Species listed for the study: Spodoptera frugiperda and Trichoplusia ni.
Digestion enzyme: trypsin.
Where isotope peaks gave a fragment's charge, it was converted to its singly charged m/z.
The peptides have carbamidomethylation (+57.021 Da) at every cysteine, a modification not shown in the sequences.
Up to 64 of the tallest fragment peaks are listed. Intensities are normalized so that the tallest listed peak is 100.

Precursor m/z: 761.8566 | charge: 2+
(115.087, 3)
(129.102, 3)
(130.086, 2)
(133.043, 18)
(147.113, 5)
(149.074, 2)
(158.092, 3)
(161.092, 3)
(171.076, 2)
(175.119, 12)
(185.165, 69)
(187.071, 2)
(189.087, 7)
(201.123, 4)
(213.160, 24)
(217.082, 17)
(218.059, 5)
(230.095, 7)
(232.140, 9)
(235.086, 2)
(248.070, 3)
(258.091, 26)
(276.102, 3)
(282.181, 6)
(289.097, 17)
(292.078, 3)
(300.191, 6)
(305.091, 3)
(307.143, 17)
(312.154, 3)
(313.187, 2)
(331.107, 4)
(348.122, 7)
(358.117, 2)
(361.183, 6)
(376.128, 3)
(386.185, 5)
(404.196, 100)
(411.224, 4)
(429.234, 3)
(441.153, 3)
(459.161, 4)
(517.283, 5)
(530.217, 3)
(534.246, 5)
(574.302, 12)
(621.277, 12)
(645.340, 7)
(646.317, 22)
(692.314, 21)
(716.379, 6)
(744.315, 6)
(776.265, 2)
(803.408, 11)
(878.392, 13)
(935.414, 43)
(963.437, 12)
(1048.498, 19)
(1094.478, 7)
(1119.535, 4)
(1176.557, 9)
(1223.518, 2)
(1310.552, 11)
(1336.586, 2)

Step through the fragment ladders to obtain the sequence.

Taking the precursor at m/z 761.8566 with its charge of 2+, we get a neutral mass of 1521.699 Da.

y ions read from the C-terminal end; the starting point is water plus a proton (19.018):
y1 147.113: +128.095 = K
y2 307.143: +160.030 = C(+57.02)
y3 404.196: +97.053 = P
y4 517.283: +113.087 = L/I
y5 574.302: +57.019 = G
y6 645.340: +71.038 = A
y7 716.379: +71.039 = A
y8 803.408: +87.029 = S
y9 963.437: +160.029 = C(+57.02)
y10 1094.478: +131.041 = M
y11 1223.518: +129.040 = E
y12 1310.552: +87.034 = S
Last y ion to MH+: 212.15 = a gap that fits L/I + V (order open)

b-ion ladder, read starting at the N-terminus, from a single proton (1.007):
b2 213.160: +212.153 = a gap that fits L/I + V (order open)
b3 300.191: +87.031 = S
b4 429.234: +129.043 = E

These steps get as far as [gap 212.153]SEMCSAAGLPCK, leaving the gaps open. L stands for leucine or isoleucine, which have the same mass.

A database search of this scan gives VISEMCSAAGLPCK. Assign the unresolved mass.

Gap 212.153 -> VI (212.152)
The peptide's calculated mass is 1521.699 Da.

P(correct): 0.99
Labelled peaks: 147.113: y1 +K, 307.143: y2 +C, 404.196: y3 +P, 517.283: y4 +L, 574.302: y5 +G, 645.340: y6 +A, 716.379: y7 +A, 803.408: y8 +S, 963.437: y9 +C, 1094.478: y10 +M, 1223.518: y11 +E, 1310.552: y12 +S, 213.160: b2 +VI, 300.191: b3 +S, 429.234: b4 +E, 129.102: y1-18, 130.086: y1-17, 386.185: y3-18, 282.181: b3-18, 411.224: b4-18, 185.165: a2, 189.087: int. SE-28, 201.123: int. IS, 217.082: int. SE, 230.095: int. PC-28, 248.070: int. CS, 258.091: int. PC, 292.078: int. MC, 313.187: int. AAGL, 348.122: int. SEM, 133.043: imm. C(cam)